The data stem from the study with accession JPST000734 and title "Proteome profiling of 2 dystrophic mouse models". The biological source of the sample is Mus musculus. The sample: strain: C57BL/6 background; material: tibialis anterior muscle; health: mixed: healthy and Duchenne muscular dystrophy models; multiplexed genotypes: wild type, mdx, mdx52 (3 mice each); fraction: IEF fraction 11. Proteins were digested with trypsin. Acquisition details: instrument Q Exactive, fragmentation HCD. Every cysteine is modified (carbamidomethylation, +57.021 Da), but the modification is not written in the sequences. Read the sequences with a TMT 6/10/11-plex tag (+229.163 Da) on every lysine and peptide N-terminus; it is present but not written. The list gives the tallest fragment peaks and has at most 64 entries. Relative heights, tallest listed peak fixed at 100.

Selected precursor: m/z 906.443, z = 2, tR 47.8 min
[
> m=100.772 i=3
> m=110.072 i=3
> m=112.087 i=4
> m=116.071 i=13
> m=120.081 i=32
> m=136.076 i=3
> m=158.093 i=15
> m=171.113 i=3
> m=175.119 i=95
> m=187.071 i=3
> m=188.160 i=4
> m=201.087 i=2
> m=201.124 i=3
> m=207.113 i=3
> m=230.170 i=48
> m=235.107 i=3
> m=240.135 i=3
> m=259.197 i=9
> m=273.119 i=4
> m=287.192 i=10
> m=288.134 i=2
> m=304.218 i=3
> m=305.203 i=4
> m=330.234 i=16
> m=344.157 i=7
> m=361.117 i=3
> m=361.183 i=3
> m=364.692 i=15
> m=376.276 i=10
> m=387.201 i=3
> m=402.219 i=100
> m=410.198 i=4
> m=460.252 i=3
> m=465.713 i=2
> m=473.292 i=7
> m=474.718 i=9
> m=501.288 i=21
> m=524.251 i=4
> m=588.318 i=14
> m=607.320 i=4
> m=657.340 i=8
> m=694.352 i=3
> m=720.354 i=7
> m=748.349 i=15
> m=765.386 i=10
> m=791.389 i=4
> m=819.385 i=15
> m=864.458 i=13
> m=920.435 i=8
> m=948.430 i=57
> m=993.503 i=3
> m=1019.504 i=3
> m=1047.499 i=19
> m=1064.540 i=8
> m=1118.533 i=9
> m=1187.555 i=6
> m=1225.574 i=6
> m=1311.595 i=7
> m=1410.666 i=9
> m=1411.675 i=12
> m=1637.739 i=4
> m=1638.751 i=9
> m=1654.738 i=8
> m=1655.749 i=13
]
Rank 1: GDVSCAEVASFVADR, probability 99%
Modifications: only the fixed ones | Explained intensity: 80% | Cleavages seen: 13 of 14 | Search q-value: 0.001 | Protein match: SAC3 domain-containing protein 1 (Sac3d1, A6H687) | Order not fixed by the main ion series: A13-D14
Fragment assignments: 402.219: b2+, 175.119: y1+, 948.430: b7+, 230.170: whole tag, 120.081: F immonium, 501.288: b3+, 1047.499: b8+, 158.093: y1-NH3+, 748.349: b5+, 819.385: b6+, 588.318: b4+, 864.458: y8+, 1411.675: y13+ M+1, 287.192: b1+, 765.386: y7+, 1410.666: y13+, 259.197: a1+, 1118.533: b9+, 1064.540: y10+, 920.435: a7+, 344.157: y3-NH3+, 720.354: a5+, 473.292: a3+, 1311.595: y12+, 1187.555: b10-H2O+, 607.320: y5+, 112.087: R-NH3 immonium, 273.119: y2-NH3+, 791.389: a6+, 361.117: internal CAE, 361.183: y3+, 1019.504: a8+, 460.252: y4+, 993.503: y9+, 171.113: internal VA, 187.071: internal AD, 694.352: y6+, 235.107: internal SF, 207.113: internal SF-CO, 201.087: internal AE